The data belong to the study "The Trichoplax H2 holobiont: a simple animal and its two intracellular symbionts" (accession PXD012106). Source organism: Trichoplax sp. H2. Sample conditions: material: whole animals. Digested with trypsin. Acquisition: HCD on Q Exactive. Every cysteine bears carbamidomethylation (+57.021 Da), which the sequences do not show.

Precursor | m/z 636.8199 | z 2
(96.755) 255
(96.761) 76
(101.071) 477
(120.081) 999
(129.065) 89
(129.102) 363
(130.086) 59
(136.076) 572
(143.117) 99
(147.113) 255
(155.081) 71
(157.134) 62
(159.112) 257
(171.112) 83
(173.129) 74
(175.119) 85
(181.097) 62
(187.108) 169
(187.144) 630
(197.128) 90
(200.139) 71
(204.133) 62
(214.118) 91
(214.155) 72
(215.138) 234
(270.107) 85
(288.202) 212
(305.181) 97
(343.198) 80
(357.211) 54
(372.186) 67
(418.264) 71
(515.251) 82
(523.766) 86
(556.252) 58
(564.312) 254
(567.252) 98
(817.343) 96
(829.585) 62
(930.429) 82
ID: TLQIFNFDM[+15.9949]K
Assignment confidence: almost certain, 99%
Mods: oxidation on M9 | Molecular formula: C58H89N13O17S | Explained intensity: 50% | Backbone bonds with an ion: 5 of 9 | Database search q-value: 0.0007 | Order not shown by the fragments: T1-L2, F5-N6, F7-M9
Fragment matches:
imm. Q: 101.071
imm. F: 120.081
y1-H2O: 129.102
y1-NH3: 130.086
y1: 147.113
a2: 187.144
b2-H2O: 197.128
b2: 215.138
b3: 343.198
y4: 556.252
y6: 817.343
y7: 930.429